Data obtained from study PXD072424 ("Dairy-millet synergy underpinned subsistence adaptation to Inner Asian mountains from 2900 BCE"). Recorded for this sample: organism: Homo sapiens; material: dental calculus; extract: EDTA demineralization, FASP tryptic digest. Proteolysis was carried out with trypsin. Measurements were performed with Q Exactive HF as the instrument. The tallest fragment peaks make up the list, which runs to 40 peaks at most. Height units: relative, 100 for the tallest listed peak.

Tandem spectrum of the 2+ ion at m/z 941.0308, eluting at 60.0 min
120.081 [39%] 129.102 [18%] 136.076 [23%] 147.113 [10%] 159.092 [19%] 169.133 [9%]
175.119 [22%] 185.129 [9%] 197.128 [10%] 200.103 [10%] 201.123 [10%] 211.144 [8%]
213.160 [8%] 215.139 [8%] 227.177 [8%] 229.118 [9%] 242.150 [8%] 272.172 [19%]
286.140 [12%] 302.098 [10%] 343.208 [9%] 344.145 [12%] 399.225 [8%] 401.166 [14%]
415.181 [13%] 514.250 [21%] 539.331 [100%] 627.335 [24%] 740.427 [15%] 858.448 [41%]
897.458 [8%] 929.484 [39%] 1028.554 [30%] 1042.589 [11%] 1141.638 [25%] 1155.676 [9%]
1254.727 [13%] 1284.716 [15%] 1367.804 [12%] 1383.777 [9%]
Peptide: GAALNAVEIAELVAAELRA 0.80
Peak labels: 1042.59 is y10; 1155.68 is y11; 1284.72 is y12; 1383.78 is y13; 200.10 is b3